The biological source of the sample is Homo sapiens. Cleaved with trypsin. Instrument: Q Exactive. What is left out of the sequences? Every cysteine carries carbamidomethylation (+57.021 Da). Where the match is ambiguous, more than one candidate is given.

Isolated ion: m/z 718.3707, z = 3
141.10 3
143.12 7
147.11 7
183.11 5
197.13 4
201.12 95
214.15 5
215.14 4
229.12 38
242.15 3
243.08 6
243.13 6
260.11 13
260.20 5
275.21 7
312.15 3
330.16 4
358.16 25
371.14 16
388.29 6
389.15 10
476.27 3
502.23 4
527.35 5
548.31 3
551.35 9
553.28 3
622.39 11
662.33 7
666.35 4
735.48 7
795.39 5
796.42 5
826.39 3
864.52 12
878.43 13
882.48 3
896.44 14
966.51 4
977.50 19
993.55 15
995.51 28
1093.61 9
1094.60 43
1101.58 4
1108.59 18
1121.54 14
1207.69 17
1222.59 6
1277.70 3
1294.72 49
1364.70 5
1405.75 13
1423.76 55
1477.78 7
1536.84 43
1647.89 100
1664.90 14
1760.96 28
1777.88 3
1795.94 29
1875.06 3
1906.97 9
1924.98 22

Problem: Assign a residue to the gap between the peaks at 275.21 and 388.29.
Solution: The separation is 113.08, consistent with leucine or isoleucine (L/I) at residue mass 113.08.

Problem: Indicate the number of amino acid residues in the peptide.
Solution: Its length is 18 residues.

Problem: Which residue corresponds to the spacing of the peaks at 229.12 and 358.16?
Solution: The separation is 129.04, consistent with glutamate (E) at residue mass 129.04.

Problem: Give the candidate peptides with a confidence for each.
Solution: DLEMQIESLTEELAYLKK
Probability correct: 0.99

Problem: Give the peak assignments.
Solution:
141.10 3 ?
143.12 7 ?
147.11 7 y1
183.11 5 ?
197.13 4 int. LT-18
201.12 95 a2
214.15 5 int. QI-28
215.14 4 int. LT
229.12 38 b2
242.15 3 int. QI
243.08 6 ?
243.13 6 int. LE
260.11 13 int. MQ
260.20 5 ?
275.21 7 y2
312.15 3 ?
330.16 4 a3
358.16 25 b3
371.14 16 int. EMQ-18
388.29 6 y3
389.15 10 int. EMQ
476.27 3 ?
502.23 4 int. LEMQ
527.35 5 ?
548.31 3 ?
551.35 9 y4
553.28 3 ?
622.39 11 y5
662.33 7 ?
666.35 4 ?
735.48 7 y6
795.39 5 ?
796.42 5 ?
826.39 3 ?
864.52 12 y7
878.43 13 ?
882.48 3 ?
896.44 14 ?
966.51 4 ?
977.50 19 ?
993.55 15 y8
995.51 28 ?
1093.61 9 ?
1094.60 43 y9
1101.58 4 ?
1108.59 18 ?
1121.54 14 ?
1207.69 17 y10
1222.59 6 ?
1277.70 3 y11-17
1294.72 49 y11
1364.70 5 ?
1405.75 13 y12-18
1423.76 55 y12
1477.78 7 ?
1536.84 43 y13
1647.89 100 y14-17
1664.90 14 y14
1760.96 28 ?
1777.88 3 ?
1795.94 29 y15
1875.06 3 ?
1906.97 9 y16-18
1924.98 22 y16

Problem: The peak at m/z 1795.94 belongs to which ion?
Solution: The ion observed at m/z 1795.94 is y15. It represents the last 15 residues (MQIESLTEELAYLKK), charge 1+.

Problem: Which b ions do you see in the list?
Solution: b2 and b3.

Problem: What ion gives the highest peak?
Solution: The peak at m/z 1647.89 belongs to y14-17, i.e. the last 14 residues (QIESLTEELAYLKK), charge 1+ after loss of ammonia.